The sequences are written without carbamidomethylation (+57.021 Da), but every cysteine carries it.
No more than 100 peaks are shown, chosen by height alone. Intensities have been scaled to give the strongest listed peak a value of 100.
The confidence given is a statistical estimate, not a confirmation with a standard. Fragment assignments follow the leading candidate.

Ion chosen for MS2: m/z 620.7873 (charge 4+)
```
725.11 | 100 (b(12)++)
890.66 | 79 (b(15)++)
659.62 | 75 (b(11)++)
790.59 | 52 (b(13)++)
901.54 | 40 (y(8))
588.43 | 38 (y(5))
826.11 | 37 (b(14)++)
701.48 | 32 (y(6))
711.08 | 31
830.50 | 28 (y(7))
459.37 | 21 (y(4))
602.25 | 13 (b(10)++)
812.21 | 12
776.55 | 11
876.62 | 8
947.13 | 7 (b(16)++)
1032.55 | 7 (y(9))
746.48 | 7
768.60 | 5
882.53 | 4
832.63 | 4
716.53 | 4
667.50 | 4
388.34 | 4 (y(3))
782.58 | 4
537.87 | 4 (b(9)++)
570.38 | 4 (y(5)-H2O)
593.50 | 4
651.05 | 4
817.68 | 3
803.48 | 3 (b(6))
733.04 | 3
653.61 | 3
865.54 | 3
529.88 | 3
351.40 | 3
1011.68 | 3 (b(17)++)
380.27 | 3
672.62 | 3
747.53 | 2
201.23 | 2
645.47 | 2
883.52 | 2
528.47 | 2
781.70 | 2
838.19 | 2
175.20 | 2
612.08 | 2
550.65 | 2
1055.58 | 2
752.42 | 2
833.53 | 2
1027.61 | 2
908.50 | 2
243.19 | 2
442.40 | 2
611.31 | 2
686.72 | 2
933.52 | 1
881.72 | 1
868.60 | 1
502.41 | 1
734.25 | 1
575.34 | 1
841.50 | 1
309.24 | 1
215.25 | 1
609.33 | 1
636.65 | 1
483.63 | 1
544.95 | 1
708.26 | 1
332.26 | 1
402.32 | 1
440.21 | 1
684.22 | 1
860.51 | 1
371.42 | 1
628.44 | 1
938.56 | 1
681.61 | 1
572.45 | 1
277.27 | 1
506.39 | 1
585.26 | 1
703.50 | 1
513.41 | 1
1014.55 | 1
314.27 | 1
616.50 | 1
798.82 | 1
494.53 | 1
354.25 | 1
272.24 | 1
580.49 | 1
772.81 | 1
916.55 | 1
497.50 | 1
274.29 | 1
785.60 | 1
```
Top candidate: DRPYRDEAAENMMAELEANVR 99%
Mods: none
Elemental formula: C101H162N32O37S2
Precursor mass error: -0.8 ppm
Intensity explained: 72%
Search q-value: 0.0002
Order not shown by the fragments: D1-D6, E7-A9, N19-R21

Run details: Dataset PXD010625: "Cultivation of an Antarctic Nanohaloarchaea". Sample details: run type: fraction series; organism: Candidatus Nanohaloarchaeum antarcticus with Halorubrum lacusprofundi (enrichment co-culture); material: cells (whole cell protein extract); extract: SDS-PAGE gel slice, in-gel trypsin digest; fraction: gel slice 52-95 kDa. Peptides were produced with trypsin as the protease. The experiment used Orbitrap Fusion Lumos as its mass spectrometer. Fragment tolerance: 0.5 m/z.